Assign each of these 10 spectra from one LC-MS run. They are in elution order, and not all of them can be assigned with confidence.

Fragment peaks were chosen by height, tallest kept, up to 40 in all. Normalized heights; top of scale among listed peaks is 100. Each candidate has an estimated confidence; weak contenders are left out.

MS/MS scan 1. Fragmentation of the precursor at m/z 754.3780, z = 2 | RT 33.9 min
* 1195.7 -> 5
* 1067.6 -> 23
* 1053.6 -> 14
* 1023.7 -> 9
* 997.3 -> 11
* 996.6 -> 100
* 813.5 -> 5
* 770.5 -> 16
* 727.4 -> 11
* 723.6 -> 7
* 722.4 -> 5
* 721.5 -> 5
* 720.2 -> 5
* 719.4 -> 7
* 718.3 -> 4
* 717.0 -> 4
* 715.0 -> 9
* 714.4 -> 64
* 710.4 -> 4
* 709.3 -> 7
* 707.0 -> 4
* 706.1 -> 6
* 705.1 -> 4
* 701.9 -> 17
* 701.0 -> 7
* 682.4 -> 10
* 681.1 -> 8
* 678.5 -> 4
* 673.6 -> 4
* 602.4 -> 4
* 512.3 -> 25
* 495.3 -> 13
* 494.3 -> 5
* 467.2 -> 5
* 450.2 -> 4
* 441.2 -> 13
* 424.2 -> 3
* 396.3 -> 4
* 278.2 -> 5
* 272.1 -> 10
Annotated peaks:
ion	m/z
y6	602.4
y8	770.5
y9++	450.2
y10	996.6
y11	1067.6
y12	1195.7
y14++	682.4
b4	441.2
b5	512.3
b4-NH3	424.2
b5-H2O	494.3
b5-NH3	495.3
b7-NH3	721.5
Hits:
1. (cam)-SPAQAPEPAAEGLGR (likely)
Measured neutral mass: 1506.741 Da

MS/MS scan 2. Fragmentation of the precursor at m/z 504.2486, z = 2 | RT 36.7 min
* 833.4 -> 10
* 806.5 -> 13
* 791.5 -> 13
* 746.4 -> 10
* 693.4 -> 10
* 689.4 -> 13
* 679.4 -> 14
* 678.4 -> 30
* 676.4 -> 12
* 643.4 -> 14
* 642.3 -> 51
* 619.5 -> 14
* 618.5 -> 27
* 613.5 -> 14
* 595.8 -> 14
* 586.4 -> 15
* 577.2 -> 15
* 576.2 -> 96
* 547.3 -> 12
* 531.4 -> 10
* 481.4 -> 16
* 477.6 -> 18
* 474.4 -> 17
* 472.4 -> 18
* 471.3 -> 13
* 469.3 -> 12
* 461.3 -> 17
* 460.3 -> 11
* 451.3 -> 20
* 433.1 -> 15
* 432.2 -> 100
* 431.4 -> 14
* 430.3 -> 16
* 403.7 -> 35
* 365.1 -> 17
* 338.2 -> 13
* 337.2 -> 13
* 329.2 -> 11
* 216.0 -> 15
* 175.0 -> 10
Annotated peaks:
ion	m/z
y1	175.0
y4	432.2
y5	547.3
y6	676.4
b3	461.3
b4	576.2
b5	689.4
b6	746.4
b7	833.4
b4 13C	577.2
Hits:
1. (fo)-RFEDLGSR (likely)
Measured neutral mass: 1006.483 Da

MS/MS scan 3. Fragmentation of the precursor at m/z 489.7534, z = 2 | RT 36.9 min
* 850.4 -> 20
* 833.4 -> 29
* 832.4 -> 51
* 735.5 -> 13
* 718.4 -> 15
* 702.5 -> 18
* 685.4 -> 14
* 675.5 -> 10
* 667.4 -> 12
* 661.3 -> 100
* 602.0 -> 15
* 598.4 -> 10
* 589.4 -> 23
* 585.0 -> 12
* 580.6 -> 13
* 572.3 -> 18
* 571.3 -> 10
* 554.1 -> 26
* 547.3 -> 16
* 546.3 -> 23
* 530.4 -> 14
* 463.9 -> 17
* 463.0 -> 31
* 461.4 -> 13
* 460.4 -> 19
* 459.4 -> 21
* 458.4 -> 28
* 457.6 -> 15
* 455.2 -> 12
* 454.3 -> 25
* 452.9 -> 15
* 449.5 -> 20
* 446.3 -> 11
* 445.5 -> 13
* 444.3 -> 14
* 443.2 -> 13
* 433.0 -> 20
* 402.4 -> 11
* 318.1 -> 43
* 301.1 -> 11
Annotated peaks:
ion	m/z
y3	318.1
y5	589.4
y6	702.5
y7++	402.4
b4	546.3
b5	661.3
b6	718.4
b7	832.4
y5-H2O	571.3
y5-NH3	572.3
y6-NH3	685.4
b7 13C	833.4
Hits:
1. (fo)-FTLRDGNK (probable)
Measured neutral mass: 977.492 Da

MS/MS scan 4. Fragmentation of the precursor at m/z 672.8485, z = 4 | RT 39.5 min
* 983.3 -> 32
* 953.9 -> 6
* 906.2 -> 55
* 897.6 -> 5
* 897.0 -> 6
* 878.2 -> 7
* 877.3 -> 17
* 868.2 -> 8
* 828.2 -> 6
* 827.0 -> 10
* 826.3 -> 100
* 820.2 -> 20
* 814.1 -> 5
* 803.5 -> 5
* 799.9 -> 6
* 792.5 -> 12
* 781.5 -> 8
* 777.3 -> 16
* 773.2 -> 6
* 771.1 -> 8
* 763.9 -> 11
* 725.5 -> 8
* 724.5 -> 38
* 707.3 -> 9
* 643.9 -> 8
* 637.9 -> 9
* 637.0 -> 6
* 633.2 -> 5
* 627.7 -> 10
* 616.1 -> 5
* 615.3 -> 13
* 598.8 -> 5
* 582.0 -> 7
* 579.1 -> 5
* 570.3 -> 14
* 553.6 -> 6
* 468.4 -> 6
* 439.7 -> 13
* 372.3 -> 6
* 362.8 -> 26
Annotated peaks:
ion	m/z
y4	372.3
y6	570.3
y8	724.5
y8++	362.8
y9	781.5
y10++	439.7
y11++	468.4
y17++	763.9
y18++	792.5
b7	777.3
b11++	582.0
b18++	906.2
b20++	983.3
b18-H2O++	897.0
b22+++ or y8-NH3	707.3
y8 13C	725.5
Hits:
1. (cam)-IVFSDASKEAGPRPPGSGPGPGPTPGAK (unlikely)
2. IVFSDASK(cam)EAGPRPPGSGPGPGPTPGAK (unlikely)
3. IVFSDASKE(cam)AGPRPPGSGPGPGPTPGAK (unlikely)
4. IVFSD(cam)ASKEAGPRPPGSGPGPGPTPGAK (unlikely)
The peaks do not settle the modification site.
Measured neutral mass: 2687.365 Da

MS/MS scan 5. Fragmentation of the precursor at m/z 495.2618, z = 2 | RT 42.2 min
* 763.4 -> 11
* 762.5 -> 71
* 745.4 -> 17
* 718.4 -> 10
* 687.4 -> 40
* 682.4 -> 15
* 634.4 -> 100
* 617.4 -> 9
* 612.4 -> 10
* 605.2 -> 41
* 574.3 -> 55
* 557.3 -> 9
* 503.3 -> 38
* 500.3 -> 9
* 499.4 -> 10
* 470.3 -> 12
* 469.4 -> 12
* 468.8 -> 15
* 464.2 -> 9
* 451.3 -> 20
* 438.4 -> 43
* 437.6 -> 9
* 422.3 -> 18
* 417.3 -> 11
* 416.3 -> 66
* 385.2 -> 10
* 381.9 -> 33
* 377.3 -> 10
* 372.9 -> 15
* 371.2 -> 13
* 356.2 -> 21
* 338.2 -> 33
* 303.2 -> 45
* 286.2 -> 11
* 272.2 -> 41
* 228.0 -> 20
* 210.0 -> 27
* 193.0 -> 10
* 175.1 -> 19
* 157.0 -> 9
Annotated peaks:
ion	m/z
y1	175.1
y2	303.2
y3	416.3
y5	634.4
y6	762.5
y6++	381.9
b1	157.0
b2	228.0
b3	356.2
b4	503.3
b5	574.3
b6	687.4
y2-NH3	286.2
y4-NH3	470.3
y5-NH3	617.4
y6-NH3	745.4
b2-H2O	210.0
b3-H2O	338.2
b5-NH3	557.3
y6 13C	763.4
Hits:
1. (fo)-QAQFALQR (probable)
Measured neutral mass: 988.509 Da

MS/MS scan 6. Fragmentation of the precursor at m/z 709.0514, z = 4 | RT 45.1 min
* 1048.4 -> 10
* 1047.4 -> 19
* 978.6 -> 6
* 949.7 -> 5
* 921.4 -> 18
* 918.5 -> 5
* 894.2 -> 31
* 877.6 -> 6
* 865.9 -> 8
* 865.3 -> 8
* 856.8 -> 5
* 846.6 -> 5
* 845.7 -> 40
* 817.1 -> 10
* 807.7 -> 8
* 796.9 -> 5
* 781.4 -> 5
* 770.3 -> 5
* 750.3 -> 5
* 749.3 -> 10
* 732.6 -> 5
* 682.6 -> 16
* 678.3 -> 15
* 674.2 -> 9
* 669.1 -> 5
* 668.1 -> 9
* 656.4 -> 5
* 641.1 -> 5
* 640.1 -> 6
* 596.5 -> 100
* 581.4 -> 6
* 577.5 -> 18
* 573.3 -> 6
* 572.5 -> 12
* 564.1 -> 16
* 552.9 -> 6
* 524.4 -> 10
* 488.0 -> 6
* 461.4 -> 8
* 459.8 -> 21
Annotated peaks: nothing assigned
Hits: no confident match
Measured neutral mass: 2832.176 Da

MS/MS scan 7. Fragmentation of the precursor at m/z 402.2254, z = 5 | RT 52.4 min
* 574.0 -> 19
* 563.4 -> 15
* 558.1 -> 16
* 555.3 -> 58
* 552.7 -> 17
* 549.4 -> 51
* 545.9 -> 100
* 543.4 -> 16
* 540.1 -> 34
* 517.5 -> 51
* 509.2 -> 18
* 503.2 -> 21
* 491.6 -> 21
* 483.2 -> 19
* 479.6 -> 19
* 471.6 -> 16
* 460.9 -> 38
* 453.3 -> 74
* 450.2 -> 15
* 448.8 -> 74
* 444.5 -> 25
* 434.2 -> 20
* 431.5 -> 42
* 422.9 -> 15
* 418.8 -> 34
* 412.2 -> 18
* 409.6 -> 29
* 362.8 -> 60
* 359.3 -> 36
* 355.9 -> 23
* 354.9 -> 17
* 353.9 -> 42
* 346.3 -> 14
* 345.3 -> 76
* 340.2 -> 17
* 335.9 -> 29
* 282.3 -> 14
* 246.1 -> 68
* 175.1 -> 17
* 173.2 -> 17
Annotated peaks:
ion	m/z
y1	175.1
y2	246.1
y3	345.3
y11+++	453.3
b8++	460.9
b9++	517.5
b10++	574.0
b14+++	555.3
Hits:
1. (fo)-GLHSLDRLLLHQNHVAR (likely)
Measured neutral mass: 2006.091 Da

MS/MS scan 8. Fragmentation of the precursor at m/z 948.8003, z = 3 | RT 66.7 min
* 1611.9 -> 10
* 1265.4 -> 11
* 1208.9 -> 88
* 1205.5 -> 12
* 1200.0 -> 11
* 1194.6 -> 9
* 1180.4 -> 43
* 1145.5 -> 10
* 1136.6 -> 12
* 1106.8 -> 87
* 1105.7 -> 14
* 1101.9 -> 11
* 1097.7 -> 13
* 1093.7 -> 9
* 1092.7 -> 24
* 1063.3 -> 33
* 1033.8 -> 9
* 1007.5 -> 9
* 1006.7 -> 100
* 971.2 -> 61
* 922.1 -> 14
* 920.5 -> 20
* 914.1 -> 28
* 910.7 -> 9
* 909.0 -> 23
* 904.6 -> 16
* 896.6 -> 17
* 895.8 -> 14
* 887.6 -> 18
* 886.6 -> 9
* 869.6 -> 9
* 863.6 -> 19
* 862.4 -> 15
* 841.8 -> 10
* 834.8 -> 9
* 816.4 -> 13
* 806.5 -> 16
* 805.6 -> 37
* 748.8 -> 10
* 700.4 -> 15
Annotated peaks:
ion	m/z
y7	805.6
y8	920.5
y10	1092.7
y11	1205.5
y12++	700.4
y15++	863.6
y16++	914.1
y18++	971.2
y19++	1006.7
y20++	1063.3
y21++	1106.8
y22++	1180.4
y23++	1208.9
y24++	1265.4
b10	904.6
y21-H2O++	1097.7
b9-NH3	816.4
b10-H2O	886.6
b10-NH3	887.6
b19-H2O++	896.6
y7 13C	806.5
y10 13C	1093.7
Hits:
1. GNSGLGFSIAGGTDNPH(cam)IGDDPSIFITK (possible)
2. GNSGLGFSIAGGTDNPHIGD(cam)DPSIFITK (unlikely)
The peaks do not settle the modification site.
Measured neutral mass: 2843.379 Da

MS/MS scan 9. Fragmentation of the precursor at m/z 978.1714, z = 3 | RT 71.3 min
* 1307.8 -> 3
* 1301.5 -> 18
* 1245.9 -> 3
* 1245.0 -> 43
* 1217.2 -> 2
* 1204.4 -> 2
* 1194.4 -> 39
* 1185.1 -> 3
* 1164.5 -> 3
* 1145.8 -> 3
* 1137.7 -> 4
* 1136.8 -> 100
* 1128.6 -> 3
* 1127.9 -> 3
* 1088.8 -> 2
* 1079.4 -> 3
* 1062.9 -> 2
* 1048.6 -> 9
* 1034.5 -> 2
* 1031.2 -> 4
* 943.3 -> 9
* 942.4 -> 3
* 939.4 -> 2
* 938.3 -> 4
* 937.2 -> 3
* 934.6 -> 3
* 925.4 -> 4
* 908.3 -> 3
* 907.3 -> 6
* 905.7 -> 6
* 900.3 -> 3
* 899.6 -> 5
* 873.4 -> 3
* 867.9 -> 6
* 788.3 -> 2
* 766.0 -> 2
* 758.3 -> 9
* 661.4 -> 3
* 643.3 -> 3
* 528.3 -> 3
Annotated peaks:
ion	m/z
y8	1048.6
y13++	788.3
y18++	1031.2
y20++	1136.8
y21++	1194.4
y22++	1245.0
y23++	1301.5
b6	661.4
b18++	943.3
b7 or y20+++	758.3
Hits:
1. FAILTDPNSNDGLVTVVKPIDFE(cam)TNR (unlikely)
2. FAILTDPNSNDGLVTVVKPID(cam)FETNR (unlikely)
The peaks do not settle the modification site.
Measured neutral mass: 2931.492 Da

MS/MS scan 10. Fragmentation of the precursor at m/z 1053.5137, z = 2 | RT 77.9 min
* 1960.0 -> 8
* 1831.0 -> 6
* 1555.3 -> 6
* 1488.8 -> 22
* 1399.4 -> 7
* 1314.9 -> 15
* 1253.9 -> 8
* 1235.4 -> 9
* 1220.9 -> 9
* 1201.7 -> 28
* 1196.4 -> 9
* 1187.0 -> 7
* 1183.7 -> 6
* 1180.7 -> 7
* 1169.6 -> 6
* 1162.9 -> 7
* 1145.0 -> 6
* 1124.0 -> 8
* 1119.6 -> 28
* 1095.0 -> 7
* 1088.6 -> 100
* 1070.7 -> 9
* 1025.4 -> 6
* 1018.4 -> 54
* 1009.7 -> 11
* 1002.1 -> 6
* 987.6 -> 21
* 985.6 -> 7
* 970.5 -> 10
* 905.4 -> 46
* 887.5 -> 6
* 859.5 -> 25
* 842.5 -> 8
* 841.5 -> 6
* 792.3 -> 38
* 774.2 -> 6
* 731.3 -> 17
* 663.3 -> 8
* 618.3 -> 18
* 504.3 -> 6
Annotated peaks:
ion	m/z
y4	504.3
y5	618.3
y6	731.3
y7	859.5
y8	987.6
y9	1088.6
y10	1201.7
y11	1314.9
b5	663.3
b6	792.3
b7	905.4
b8	1018.4
b9	1119.6
b12	1488.8
b15	1831.0
b16	1960.0
y7-H2O	841.5
y7-NH3	842.5
y8-NH3	970.5
y9-H2O	1070.7
y10-H2O	1183.7
b6-H2O	774.2
b7-H2O	887.5
Hits:
1. (fo)-YLNDEELITQQLNDLEK (probable)
Measured neutral mass: 2105.013 Da

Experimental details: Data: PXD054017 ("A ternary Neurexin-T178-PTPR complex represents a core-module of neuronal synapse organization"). The study's record names Mus musculus and Rattus norvegicus. Sample details: material: brain membrane fraction; treatment: affinity purification with anti-RTN4R; method: Orbitrap Elite, CID top10. The digest was prepared with trypsin. Fragments were measured at unit resolution, so match them within 0.5 m/z.